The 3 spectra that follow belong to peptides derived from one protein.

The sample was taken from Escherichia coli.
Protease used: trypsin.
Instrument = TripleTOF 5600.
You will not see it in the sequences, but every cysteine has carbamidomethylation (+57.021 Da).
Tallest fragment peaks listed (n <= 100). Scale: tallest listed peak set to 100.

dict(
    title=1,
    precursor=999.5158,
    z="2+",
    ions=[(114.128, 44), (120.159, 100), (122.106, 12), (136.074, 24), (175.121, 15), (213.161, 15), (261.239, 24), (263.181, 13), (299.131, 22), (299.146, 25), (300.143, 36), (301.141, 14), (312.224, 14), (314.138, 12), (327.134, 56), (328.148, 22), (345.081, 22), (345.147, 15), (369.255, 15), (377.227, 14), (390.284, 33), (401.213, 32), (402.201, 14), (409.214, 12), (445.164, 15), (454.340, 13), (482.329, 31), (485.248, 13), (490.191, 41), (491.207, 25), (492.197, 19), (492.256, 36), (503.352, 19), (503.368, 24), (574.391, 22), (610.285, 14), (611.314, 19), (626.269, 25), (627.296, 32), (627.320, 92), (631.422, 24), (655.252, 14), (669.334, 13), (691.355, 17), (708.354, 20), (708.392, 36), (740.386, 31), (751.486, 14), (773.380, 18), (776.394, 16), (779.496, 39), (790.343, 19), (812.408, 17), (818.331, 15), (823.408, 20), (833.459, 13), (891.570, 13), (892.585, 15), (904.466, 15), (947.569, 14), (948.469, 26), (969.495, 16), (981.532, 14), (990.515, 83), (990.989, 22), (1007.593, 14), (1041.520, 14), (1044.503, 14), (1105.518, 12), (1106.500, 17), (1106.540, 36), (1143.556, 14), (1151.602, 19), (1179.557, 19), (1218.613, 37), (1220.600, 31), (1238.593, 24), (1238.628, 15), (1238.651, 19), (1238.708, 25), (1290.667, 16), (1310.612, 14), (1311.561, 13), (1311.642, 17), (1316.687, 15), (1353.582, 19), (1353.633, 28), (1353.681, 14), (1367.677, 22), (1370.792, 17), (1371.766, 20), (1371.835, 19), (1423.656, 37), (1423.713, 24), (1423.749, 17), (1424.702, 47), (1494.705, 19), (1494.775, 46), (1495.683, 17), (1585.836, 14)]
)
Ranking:
  (+28.03)-LAVGLYDGMNLDWLAYR (90%)
Peaks accounted for:
114.13 → a1
136.07 → Y immonium
175.12 → y1
213.16 → b2
312.22 → b3
369.26 → b4
409.21 → y3
454.34 → a5
482.33 → b5
691.36 → y5-NH3
708.39 → y5
823.41 → y6
948.47 → b9
990.52 → prec-H2O 2+
990.99 → prec-NH3 2+
1044.50 → b10-H2O
1220.60 → y10-H2O
1238.59 → y10
1353.63 → y11

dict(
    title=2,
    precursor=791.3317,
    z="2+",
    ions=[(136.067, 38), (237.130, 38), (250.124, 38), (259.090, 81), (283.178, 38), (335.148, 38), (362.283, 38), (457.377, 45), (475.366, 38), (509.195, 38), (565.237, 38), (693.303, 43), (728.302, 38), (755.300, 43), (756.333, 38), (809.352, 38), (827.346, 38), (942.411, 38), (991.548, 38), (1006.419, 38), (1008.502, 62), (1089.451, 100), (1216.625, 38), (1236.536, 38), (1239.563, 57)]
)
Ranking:
  (+28.03)-DDSFFDVYTECR (90%)
Peaks accounted for:
259.09 → b2
335.15 → y2
565.24 → y4
728.30 → y5
755.30 → b6
809.35 → y6-H2O
942.41 → y7
1089.45 → y8
1236.54 → y9

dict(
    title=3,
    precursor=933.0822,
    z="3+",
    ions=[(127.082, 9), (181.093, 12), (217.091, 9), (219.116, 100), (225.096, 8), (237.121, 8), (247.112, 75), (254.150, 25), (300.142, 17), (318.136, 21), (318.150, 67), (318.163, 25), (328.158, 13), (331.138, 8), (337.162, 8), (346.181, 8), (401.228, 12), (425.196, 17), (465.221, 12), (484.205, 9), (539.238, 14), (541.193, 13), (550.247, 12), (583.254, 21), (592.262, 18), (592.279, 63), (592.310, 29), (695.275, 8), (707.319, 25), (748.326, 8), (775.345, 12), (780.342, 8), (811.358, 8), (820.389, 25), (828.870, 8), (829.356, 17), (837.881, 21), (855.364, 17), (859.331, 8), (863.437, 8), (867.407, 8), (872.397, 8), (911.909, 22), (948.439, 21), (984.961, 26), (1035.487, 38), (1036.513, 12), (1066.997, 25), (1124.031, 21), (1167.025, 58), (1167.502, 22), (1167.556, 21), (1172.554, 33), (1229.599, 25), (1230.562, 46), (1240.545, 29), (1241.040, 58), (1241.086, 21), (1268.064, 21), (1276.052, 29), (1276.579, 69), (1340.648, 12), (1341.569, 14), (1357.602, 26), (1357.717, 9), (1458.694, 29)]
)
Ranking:
  M(+15.99)VAFSNYFFDTTQGHSQIN(+0.98)GCTVR (99%)
Peaks accounted for:
219.12 → a2
247.11 → b2
254.15 → b3-CH4SO
300.14 → b3-H2O
318.15 → b3
465.22 → b4
592.28 → y5
707.32 → y6
811.36 → b7-H2O
820.39 → y7
828.87 → y15-H2O 2+
829.36 → b7
837.88 → y15 2+
948.44 → y8
984.96 → y17 2+
1035.49 → y9
1167.03 → y20 2+
1172.55 → y10
1240.55 → y21 2+
1241.04 → y21 2+ 13C
1276.05 → y22 2+
1357.60 → y12
1458.69 → y13

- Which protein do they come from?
  Tryptophanase (tnaA, Q8XB34).

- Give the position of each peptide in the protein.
  MVAFSNYFFDTTQGHSQINGCTVR (128-151), DDSFFDVYTECR (284-295), LAVGLYDGMNLDWLAYR (318-334).

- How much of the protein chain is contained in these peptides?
  Coverage = 53/471 residues = 11%.